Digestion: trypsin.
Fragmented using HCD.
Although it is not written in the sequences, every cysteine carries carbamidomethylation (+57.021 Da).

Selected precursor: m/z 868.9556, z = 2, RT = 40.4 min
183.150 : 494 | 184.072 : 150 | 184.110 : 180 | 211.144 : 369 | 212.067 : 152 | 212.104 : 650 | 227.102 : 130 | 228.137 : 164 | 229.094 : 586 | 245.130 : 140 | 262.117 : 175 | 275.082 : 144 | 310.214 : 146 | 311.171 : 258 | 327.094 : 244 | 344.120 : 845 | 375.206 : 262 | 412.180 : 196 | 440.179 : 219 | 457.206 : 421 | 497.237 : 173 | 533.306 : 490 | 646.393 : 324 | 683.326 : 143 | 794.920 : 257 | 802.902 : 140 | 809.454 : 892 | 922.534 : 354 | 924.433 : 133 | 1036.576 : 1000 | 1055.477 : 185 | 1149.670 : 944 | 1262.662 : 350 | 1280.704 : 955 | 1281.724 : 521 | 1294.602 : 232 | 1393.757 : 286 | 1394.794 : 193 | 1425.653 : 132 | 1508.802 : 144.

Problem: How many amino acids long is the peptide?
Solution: Length: 15 residues.

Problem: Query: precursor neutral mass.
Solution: 1735.897 Da, from (m/z − 1.00728) × 2.

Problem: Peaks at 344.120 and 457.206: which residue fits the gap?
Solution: Taking the difference yields 113.086, in agreement with leucine or isoleucine (L/I), residue mass 113.084.

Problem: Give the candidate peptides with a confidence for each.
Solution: NNDLMLNIYIGSITR
Conf.: 0.99

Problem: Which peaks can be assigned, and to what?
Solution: 1036.576: y9, 1280.704: y11, 1149.670: y10, 809.454: y7, 344.120: b3, 229.094: b2, 533.306: y5, 457.206: b4, 922.534: y8, 646.393: y6, 327.094: b3-17, 440.179: b4-17, 228.137: internal-LN, 212.067: b2-17, 1508.802: y13, 683.326: b6-18

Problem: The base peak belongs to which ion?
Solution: What appears at m/z 1036.576 is y9, namely the last 9 residues (NIYIGSITR), charge 1+.

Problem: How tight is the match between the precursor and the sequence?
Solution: By calculation the m/z is 868.9536, which means an error of +2.3 ppm.

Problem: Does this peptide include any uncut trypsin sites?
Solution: None present.